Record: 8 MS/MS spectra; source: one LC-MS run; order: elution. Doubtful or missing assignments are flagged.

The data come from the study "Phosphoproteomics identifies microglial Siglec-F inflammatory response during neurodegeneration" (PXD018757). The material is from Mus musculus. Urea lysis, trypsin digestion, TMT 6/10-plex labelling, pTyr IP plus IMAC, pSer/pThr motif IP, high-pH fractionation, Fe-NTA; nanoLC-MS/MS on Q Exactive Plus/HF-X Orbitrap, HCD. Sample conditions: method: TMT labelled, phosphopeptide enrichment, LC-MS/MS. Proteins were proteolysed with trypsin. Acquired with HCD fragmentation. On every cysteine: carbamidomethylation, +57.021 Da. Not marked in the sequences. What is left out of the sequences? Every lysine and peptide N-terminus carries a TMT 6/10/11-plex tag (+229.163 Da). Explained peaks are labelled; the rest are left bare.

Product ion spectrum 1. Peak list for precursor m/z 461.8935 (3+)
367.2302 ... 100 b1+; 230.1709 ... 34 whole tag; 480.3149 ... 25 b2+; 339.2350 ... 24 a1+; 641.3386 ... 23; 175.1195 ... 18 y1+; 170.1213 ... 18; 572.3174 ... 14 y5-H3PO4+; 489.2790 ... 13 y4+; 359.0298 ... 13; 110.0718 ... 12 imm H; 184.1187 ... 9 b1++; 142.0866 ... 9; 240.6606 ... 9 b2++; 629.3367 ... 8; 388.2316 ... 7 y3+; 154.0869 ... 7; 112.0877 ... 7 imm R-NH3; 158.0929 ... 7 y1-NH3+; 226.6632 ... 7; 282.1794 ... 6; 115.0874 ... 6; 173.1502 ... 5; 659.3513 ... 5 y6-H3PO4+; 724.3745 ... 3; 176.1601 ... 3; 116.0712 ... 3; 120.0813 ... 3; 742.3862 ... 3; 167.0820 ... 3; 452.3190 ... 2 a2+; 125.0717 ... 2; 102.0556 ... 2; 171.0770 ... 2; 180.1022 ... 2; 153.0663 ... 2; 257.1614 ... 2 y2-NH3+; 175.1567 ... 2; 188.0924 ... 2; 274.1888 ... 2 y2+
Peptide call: HIM(+15.99)ST(+79.97)TNVR, 0.75 or HIM(+15.99)S(+79.97)TTNVR, 0.15 or HIM(+15.99)STT(+79.97)NVR, 0.05
Same sequence; the site is what is uncertain.
Protein: Vesicular glutamate transporter 1 (Slc17a7, Q3TXX4)
Organism: Mus musculus
Measured neutral mass: 1382.659 Da

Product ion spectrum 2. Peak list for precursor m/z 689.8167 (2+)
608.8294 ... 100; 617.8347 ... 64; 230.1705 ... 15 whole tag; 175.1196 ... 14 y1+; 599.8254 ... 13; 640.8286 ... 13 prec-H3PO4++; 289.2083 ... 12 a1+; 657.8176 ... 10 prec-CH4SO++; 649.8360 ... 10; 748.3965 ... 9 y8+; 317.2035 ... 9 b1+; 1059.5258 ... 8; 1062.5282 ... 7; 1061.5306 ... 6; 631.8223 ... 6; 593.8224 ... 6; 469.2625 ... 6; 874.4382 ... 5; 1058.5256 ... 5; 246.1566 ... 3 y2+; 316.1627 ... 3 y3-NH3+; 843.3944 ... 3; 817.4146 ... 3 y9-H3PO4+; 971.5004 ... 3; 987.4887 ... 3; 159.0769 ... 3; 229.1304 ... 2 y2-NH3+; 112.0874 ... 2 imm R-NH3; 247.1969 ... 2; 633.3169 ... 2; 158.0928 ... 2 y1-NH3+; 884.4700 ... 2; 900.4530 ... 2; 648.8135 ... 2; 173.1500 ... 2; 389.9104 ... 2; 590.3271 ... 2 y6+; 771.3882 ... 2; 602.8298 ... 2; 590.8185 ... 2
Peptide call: SM(+15.99)S(+79.97)ASSGLSAR, 0.95
PTMs: oxidation on M2 and phosphorylation on S3
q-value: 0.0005
Protein: Serine/threonine-protein kinase MRCK alpha (Cdc42bpa, Q3UU96)
Organism: Mus musculus
Measured neutral mass: 1377.619 Da

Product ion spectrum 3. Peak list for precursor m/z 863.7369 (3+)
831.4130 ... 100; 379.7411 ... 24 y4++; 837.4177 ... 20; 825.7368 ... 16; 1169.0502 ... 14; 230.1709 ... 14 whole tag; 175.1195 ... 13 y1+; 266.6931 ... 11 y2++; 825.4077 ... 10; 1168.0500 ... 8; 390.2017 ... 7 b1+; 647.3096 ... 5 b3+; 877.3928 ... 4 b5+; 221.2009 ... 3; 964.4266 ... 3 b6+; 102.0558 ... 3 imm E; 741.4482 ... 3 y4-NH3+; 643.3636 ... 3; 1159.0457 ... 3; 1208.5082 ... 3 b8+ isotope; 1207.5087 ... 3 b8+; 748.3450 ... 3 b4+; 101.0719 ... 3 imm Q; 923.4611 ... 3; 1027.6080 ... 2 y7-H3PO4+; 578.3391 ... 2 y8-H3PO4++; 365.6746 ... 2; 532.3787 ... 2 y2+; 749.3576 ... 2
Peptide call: CQETESNEEQSIS(+79.97)PEKR, 0.80 or CQETESNEEQS(+79.97)ISPEKR, 0.20
Same sequence; the site is what is uncertain.
Protein: A-kinase anchor protein 12 (Akap12, Q9WTQ5)
Organism: Mus musculus
Measured neutral mass: 2588.189 Da

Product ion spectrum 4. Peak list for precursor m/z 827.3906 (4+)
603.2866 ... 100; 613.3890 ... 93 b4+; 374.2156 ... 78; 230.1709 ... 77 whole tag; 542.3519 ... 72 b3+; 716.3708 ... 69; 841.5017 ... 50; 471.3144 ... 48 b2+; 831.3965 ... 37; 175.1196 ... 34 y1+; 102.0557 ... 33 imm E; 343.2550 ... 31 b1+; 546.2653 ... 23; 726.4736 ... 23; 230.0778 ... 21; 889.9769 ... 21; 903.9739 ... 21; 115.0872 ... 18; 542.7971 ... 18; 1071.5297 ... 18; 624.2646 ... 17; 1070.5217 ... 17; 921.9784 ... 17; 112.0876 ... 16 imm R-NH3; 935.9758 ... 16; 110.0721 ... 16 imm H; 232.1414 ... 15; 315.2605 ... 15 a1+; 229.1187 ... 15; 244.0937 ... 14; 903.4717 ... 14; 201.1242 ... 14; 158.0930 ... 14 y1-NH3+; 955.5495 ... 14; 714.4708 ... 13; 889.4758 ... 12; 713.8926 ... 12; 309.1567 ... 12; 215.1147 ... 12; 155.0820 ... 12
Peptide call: LQAAESLCSAQHSHVIESSDLS(+79.97)EETIR, 0.15 or LQAAESLCSAQHSHVIESSDLSEET(+79.97)IR, 0.15 or LQAAES(+79.97)LCSAQHSHVIESSDLSEETIR, 0.15
Same sequence; the site is what is uncertain.
Measured neutral mass: 3305.533 Da

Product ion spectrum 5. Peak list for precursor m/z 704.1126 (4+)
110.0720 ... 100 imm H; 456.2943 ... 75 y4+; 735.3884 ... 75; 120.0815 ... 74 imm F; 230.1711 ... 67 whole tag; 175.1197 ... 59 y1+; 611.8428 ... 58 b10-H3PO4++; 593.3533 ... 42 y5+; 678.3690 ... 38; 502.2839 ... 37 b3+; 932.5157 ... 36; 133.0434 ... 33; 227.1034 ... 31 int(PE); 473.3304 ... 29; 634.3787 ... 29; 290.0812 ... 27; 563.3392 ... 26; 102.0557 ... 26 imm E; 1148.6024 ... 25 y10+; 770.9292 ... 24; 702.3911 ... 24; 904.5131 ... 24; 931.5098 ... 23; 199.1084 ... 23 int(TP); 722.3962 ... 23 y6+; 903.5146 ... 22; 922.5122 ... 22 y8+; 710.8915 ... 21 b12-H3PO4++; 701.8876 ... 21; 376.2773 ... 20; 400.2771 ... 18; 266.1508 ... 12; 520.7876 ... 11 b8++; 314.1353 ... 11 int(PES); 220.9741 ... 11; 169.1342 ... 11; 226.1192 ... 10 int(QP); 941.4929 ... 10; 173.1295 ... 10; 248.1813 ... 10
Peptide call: GSQPSTPRLS(+79.97)PTFPESIEHPLAR, 0.65 or GSQPST(+79.97)PRLSPTFPESIEHPLAR, 0.10 or GSQPS(+79.97)TPRLSPTFPESIEHPLAR, 0.10
Same sequence; the site is what is uncertain.
Protein: RNA-binding E3 ubiquitin-protein ligase MEX3C (Mex3c, Q05A36)
Organism: Mus musculus
Measured neutral mass: 2812.421 Da

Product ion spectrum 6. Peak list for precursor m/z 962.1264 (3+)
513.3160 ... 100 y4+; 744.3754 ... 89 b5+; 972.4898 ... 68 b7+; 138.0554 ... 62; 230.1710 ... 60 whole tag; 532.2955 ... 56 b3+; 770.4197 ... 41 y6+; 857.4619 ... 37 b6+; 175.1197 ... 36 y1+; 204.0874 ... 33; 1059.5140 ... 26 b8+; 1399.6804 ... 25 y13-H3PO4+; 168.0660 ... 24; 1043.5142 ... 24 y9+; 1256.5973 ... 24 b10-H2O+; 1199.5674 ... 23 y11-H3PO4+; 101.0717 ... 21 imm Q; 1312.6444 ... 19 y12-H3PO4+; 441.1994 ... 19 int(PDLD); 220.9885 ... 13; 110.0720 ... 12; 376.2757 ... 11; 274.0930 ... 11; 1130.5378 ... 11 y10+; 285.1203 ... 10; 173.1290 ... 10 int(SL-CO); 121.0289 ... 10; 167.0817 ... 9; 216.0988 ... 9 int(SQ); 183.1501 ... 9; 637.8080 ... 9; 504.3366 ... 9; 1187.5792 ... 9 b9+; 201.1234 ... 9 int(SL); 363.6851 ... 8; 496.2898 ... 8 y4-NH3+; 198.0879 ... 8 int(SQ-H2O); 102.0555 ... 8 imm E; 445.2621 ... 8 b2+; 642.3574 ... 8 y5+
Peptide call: TNSPDLDSQSLSLS(+79.97)SGTDQEPLQR, 0.70 or TNSPDLDSQSLSLSS(+79.97)GTDQEPLQR, 0.25
Same sequence; the site is what is uncertain.
Protein: Actin-binding LIM protein 2 (Ablim2, Q8BL65)
Organism: Mus musculus
Measured neutral mass: 2883.357 Da

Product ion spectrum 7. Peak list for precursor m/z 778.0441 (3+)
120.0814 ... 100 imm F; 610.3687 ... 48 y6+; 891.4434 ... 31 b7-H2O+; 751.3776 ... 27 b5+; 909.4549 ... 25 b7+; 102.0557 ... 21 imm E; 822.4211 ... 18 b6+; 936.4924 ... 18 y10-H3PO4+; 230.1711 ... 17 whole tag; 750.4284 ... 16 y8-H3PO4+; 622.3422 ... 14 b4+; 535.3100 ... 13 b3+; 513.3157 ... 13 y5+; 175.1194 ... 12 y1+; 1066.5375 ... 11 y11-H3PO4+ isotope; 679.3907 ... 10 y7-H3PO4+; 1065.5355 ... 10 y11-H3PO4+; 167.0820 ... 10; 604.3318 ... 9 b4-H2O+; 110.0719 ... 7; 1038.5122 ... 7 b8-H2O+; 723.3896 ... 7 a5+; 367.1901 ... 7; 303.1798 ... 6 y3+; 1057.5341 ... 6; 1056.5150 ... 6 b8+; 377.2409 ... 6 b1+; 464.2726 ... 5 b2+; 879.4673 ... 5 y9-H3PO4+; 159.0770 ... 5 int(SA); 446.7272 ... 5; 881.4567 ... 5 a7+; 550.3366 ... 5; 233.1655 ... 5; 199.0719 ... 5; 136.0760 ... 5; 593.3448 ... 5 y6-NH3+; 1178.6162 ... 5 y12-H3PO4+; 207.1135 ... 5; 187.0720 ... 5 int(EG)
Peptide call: FSASEASFLEGEAS(+79.97)PPLGAR, 0.99
PTMs: phosphorylation on S14
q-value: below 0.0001
Protein: Microtubule-associated serine/threonine-protein kinase 1 (Mast1, Q9R1L5)
Organism: Mus musculus
Measured neutral mass: 2331.110 Da

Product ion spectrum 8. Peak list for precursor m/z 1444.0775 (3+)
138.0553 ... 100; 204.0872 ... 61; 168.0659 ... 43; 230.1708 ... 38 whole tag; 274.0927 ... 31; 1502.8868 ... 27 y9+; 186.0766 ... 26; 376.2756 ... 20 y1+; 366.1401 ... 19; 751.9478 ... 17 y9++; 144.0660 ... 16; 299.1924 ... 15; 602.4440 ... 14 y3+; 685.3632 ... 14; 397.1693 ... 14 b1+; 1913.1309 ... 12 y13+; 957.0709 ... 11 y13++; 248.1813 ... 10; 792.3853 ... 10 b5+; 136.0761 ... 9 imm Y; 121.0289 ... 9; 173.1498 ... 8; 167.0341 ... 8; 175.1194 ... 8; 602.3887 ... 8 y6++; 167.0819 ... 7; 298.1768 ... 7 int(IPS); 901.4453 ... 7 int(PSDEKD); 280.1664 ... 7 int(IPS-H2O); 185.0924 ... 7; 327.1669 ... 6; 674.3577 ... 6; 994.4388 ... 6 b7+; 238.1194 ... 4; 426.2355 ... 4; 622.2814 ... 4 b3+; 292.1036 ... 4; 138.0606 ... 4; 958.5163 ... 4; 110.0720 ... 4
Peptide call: S(+79.97)PQGLSDTGYSSDGISGSLGEIPSLIPSDEKDLLK, 0.90
PTMs: phosphorylation on S1
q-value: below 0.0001
Protein: Protein piccolo (Pclo, Q9QYX7)
Organism: Mus musculus
Measured neutral mass: 4329.211 Da